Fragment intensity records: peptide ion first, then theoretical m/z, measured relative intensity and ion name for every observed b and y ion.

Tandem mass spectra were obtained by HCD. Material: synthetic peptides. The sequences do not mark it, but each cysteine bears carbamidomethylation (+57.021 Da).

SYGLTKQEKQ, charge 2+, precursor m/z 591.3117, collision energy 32
931.5208 = 100 = y8
147.0764 = 75 = y1
308.1241 = 74 = b3
761.4152 = 67 = y6
466.2640 = 44 = y8^2
251.1026 = 41 = b2
907.4520 = 29 = b8
660.3675 = 28 = y5
547.7957 = 22 = y9^2
1035.5470 = 20 = b9
275.1714 = 19 = y2
532.2725 = 16 = y4
778.4094 = 16 = b7
874.4993 = 13 = y7
404.2140 = 9 = y3
522.2559 = 8 = b5
381.2112 = 6 = y6^2
421.2082 = 6 = b4
437.7533 = 6 = y7^2
650.3508 = 5 = b6
518.2771 = 3 = b9^2

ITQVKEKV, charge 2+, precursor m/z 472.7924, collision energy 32
416.2504 = 100 = y7^2
831.4935 = 96 = y7
602.3872 = 69 = y5
503.3188 = 63 = y4
730.4457 = 60 = y6
215.1390 = 50 = b2
246.1812 = 28 = y2
375.2238 = 19 = y3
365.7265 = 15 = y6^2
118.0863 = 14 = y1
343.1976 = 12 = b3
699.4036 = 9 = b6
442.2660 = 8 = b4
414.2529 = 6 = b7^2
827.4985 = 4 = b7

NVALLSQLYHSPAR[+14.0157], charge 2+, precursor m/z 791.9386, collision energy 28
1072.5535 = 100 = y9
285.1557 = 71 = b3
1185.6375 = 64 = y10
398.2398 = 60 = b4
685.3830 = 53 = y12^2
744.3787 = 43 = y6
214.1186 = 41 = b2
444.2565 = 38 = y4
985.5214 = 38 = y8
857.4628 = 37 = y7
581.3154 = 36 = y5
1369.7587 = 29 = y12
1298.7216 = 28 = y11
649.8644 = 27 = y11^2
357.2245 = 18 = y3
511.3239 = 16 = b5
1139.6207 = 15 = b10
1226.6528 = 13 = b11
189.1346 = 11 = y1
536.7803 = 11 = y9^2
839.4985 = 10 = b8
593.3224 = 9 = y10^2
598.3559 = 4 = b6
734.9172 = 4 = y13^2

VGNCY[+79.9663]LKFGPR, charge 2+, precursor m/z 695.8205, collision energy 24
646.2863 = 100 = y10^2
617.7756 = 72 = y9^2
329.1932 = 43 = y3
476.2616 = 37 = y4
560.7541 = 26 = y8^2
604.3566 = 24 = y5
1062.4479 = 23 = b8
717.4406 = 20 = y6
960.4703 = 18 = y7
1120.5010 = 17 = y8
271.1401 = 12 = b3
915.3794 = 12 = b7
787.2844 = 10 = b6
272.1717 = 9 = y2
431.1707 = 7 = b4
674.2004 = 7 = b5
1119.4692 = 4 = b9
175.1190 = 3 = y1
157.0972 = 2 = b2
1234.5438 = 2 = y9